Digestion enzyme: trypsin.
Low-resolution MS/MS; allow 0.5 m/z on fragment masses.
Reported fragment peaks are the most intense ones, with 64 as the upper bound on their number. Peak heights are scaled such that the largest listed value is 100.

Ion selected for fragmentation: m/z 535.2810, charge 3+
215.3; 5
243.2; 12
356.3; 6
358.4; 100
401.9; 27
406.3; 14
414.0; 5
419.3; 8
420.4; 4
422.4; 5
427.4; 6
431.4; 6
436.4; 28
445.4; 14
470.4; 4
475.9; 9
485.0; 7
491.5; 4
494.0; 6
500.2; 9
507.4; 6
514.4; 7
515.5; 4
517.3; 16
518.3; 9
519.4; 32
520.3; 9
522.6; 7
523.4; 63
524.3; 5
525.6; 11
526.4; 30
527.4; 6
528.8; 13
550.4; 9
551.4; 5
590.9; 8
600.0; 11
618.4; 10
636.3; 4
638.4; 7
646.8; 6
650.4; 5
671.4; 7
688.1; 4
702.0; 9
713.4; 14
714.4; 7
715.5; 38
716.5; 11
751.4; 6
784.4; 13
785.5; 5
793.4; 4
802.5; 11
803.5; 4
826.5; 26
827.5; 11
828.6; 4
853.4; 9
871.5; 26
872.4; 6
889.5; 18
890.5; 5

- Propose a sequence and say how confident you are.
  EGFHFALSPVLVC(+57.02)K
Probability: 99%

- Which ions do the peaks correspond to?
  358.4 y6²⁺, 401.9 y7²⁺ or b7²⁺, 406.3 y3, 436.4 b8-H2O²⁺, 445.4 b8²⁺, 519.4 y4, 520.3 y4+i, 600.0 b11²⁺, 618.4 y5, 671.4 b6-H2O, 715.5 y6, 716.5 y6+i, 802.5 b7 or y7, 871.5 b8-H2O, 872.4 b8-H2O+i, 889.5 b8, 890.5 b8+i

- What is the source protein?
  ADP-dependent glucokinase (CGI_10013878, K1PHB0), residues 435 to 448 (shared; other genes: 2).

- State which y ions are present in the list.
  y3, y4, y5 and y6.

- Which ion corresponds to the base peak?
  m/z 358.4 is assigned as y6²⁺, that is, the last 6 residues (PVLVCK), charge 2+.

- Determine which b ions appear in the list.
  b8 and b11.